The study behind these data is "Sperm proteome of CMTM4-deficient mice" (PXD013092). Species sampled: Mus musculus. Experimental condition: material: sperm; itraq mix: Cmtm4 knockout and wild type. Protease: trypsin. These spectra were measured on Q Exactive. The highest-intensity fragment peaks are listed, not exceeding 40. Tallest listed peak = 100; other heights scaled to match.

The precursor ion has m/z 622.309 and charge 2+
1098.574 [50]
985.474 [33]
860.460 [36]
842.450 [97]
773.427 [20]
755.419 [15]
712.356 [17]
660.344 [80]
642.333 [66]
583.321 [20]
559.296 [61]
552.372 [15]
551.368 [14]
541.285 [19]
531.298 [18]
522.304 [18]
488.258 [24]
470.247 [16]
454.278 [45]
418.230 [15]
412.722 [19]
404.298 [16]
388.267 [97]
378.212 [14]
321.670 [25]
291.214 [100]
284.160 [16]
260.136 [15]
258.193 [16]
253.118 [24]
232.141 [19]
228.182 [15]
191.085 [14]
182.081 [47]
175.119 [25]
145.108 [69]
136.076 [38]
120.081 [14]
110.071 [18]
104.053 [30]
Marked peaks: 182.08 -> y1 +Y, 253.12 -> y2 +A, 488.26 -> b5, 559.30 -> b6 +A, 660.34 -> b7 +T, 773.43 -> b8 +L, 860.46 -> b9 +S, 470.25 -> b5-18, 541.29 -> b6-18, 642.33 -> b7-18, 755.42 -> b8-18, 842.45 -> b9-18, 531.30 -> a6, 104.05 -> imm M, 136.08 -> imm Y, 145.11 -> whole tag
Top candidate: (itraq4)-AGAGSATLSMAY
Confidence: 0.99
PTMs: an iTRAQ 4-plex tag on the N-terminus | Calculated monoisotopic mass: 1242.6036 Da | Explained intensity: 50% | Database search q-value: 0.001 | Source protein: Malate dehydrogenase, mitochondrial (Mdh2, P08249) | Residues: 242-253 | Taxon: Mus musculus | Observed mass: 1242.603 Da | Specificity: one end was not made by the enzyme | Order taken from the database: A1-S5